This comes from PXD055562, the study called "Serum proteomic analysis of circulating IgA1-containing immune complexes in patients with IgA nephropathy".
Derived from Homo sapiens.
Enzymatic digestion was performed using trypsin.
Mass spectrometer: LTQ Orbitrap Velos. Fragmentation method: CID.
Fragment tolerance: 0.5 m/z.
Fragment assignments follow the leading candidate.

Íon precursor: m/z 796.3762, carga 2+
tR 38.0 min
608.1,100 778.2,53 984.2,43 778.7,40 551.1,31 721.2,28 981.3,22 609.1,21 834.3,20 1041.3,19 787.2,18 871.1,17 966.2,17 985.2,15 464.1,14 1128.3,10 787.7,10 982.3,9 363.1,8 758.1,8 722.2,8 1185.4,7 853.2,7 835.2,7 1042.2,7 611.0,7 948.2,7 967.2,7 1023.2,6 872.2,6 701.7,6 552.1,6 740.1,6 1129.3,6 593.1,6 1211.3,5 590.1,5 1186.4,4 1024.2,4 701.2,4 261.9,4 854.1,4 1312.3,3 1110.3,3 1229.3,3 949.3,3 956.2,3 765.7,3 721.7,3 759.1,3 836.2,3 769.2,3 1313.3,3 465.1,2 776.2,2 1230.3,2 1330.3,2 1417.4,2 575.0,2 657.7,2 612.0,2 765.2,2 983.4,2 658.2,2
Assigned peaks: {"261.9": "y2 +SR", "363.1": "y3 +T", "464.1": "y4 +T", "551.1": "y5 +S", "608.1": "y6 +G", "721.2": "y7 +I", "834.3": "y8 +L", "981.3": "y9 +F", "1185.4": "y11 +GF", "657.7": "y12^2+ +E", "701.2": "y13^2+ +S", "611.0": "b6", "758.1": "b7 +F", "871.1": "b8 +L", "984.2": "b9 +I", "1041.3": "b10 +G", "1128.3": "b11 +S", "1229.3": "b12 +T", "1417.4": "b14 +TS", "590.1": "y6-H2O", "593.1": "b6-H2O", "740.1": "b7-H2O", "853.2": "b8-H2O", "966.2": "b9-H2O", "1023.2": "b10-H2O", "1110.3": "b11-H2O", "1211.3": "b12-H2O", "1312.3": "b13-H2O", "787.2": "prec-H2O^2+", "465.1": "y4 M+1", "552.1": "y5 M+1", "609.1": "y6 M+1", "612.0": "b6 M+1", "759.1": "b7 M+1", "835.2": "y8 M+1", "854.1": "b8-H2O M+1", "872.2": "b8 M+1", "967.2": "b9-H2O M+1", "982.3": "y9 M+1", "985.2": "b9 M+1", "1024.2": "b10-H2O M+1", "1042.2": "b10 M+1", "1129.3": "b11 M+1", "1186.4": "y11 M+1", "1230.3": "b12 M+1", "1313.3": "b13-H2O M+1"}
Match: SCSEGFFLIGSTTSR [confident, 99%]
Elemental formula: C68H106N18O24S | Theoretical neutral mass: 1590.7348 Da | Share of listed intensity explained: 78% | Bonds covered: 12 of 14 | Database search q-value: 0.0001 | Protein match: C4b-binding protein alpha chain (C4BPA, P04003) | Position in protein: 139-153 | Taxon: Homo sapiens | Precursor neutral mass: 1590.738 Da | Stretches of unproven order: S1-C2, G5-F6